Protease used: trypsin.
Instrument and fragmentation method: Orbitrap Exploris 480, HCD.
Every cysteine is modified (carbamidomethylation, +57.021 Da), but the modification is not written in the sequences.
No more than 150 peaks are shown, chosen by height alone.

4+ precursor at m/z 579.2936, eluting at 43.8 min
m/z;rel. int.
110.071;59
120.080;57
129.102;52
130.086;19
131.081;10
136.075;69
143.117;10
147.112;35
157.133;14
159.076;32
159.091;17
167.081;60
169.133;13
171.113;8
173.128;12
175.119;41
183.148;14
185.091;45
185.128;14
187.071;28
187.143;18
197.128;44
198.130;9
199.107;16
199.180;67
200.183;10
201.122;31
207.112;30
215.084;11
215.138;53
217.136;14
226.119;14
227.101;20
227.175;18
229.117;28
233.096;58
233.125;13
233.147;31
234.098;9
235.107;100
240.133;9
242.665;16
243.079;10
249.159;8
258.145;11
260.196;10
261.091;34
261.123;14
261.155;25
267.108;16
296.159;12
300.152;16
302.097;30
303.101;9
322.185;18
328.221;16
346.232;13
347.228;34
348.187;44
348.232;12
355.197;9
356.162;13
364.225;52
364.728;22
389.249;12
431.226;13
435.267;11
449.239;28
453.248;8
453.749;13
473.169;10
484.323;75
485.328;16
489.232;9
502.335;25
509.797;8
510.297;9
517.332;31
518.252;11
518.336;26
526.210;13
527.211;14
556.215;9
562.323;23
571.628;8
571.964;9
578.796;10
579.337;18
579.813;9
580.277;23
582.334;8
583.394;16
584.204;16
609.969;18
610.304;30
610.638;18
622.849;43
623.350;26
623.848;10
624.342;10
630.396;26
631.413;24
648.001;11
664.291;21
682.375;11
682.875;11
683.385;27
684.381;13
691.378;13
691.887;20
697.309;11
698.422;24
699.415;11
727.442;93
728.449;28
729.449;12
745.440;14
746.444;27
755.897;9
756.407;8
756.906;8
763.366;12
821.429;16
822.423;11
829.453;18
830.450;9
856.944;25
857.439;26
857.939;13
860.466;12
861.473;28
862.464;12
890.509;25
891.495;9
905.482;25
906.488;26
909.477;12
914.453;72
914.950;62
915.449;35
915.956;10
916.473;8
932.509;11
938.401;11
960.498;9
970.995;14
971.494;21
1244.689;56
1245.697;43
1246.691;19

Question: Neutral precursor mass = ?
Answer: Taking the proton mass 1.00728 off the m/z and then multiplying by 4 gives 2313.145 Da.

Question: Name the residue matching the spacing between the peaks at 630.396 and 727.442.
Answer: A difference of 97.046 is observed; it matches proline (P), residue mass 97.053.

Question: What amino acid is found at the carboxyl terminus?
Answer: Arginine, R.

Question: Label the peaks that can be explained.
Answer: y(1) +R = 175.119, y(3) +TI = 389.249, y(4) +L = 502.335, y(5) +Q = 630.396, y(6) +P = 727.442, y(6)^2+ = 364.225, y(7) +Y = 890.509, y(8)^2+ +K = 509.797, y(10) +PE = 1244.689, y(10)^2+ = 622.849, y(11)^2+ +H = 691.378, y(12)^2+ +E = 755.897, y(13)^2+ +M = 821.429, y(14)^2+ +A = 856.944, y(14)^3+ = 571.628, y(15)^2+ +D = 914.453, y(15)^3+ = 609.969, y(16)^2+ +L = 970.995, b(2) +EM = 261.091, y(4)-H2O = 484.323, y(4)-H2O^2+ = 242.665, y(11)-H2O^2+ = 682.375, y(11)-NH3^2+ = 682.875, b(2)-H2O = 243.079, b(3)-H2O = 356.162, a(2) = 233.096, internal-LDA = 300.152, internal-LTI = 328.221, internal-PEK = 355.197, immonium H = 110.071, immonium Y = 136.075, a(2) iso1 = 234.098, y(6)^2+ iso1 = 364.728, y(4)-H2O iso1 = 485.328, y(8)^2+ iso1 = 510.297, y(14)^3+ iso1 = 571.964, y(15)^3+ iso1 = 610.304, y(15)^3+ iso2 = 610.638, y(10)^2+ iso1 = 623.350, y(10)^2+ iso2 = 623.848, y(6) iso1 = 728.449, y(6) iso2 = 729.449, y(14)^2+ iso1 = 857.439, y(14)^2+ iso2 = 857.939, y(15)^2+ iso1 = 914.950, y(15)^2+ iso2 = 915.449, y(15)^2+ iso3 = 915.956, y(16)^2+ iso1 = 971.494, y(10) iso1 = 1245.697, y(10) iso2 = 1246.691

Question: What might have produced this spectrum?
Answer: EMLLDAMEHPEKYPQLTIR (high, 99%)
Apparently also in the isolation window: LAHIFTPEMDVPLVR (3+, m/z 579.98): b(2) = 185.128, b(3) = 322.185, b(4) = 435.267, b(5) = 582.334, y(5) = 583.394, b(6) = 683.385, y(7) = 829.453, b(8) = 909.477